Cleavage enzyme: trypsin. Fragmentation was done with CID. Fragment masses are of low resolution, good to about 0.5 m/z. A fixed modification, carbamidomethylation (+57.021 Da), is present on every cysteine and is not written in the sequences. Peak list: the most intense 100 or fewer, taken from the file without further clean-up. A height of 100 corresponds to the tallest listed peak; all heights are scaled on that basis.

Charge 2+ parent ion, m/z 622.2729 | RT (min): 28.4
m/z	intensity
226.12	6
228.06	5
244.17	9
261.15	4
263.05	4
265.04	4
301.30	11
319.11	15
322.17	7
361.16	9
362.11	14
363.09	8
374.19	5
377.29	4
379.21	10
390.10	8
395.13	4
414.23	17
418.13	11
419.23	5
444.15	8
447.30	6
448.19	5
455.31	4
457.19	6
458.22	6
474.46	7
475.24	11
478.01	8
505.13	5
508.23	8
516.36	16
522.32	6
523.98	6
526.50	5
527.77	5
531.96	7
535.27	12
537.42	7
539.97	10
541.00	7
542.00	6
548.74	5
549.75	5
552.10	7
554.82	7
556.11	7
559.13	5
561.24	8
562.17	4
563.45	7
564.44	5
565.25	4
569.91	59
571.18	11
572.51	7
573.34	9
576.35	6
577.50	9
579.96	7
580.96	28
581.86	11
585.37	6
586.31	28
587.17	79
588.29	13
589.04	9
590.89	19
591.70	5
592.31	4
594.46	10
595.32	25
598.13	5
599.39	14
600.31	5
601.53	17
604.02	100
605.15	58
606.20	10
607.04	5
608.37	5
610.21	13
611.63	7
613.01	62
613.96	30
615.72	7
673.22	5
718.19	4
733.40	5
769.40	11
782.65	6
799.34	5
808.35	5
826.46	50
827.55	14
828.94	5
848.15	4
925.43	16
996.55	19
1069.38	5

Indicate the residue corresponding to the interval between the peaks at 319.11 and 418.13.
Gap of 99.02 observed, consistent with residue mass 99.07 for valine (V).

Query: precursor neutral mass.
Take the m/z, subtract 1.00728, multiply what remains by 2, and you get 1242.531 Da.

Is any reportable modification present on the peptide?
No, nothing to report.

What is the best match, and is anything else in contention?
SCAVGFSGDSTR 0.99

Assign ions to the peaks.
y5 535.27 | y7 769.40 | y8 826.46 | y9 925.43 | y10 996.55 | b3 319.11 | b4 418.13 | b5 475.24 | b11 1069.38 | y8-H2O 808.35 | y11-H2O²⁺ 569.91 | b5-H2O 457.19 | a5 447.30 | prec-H2O²⁺ 613.01 | y8 13C 827.55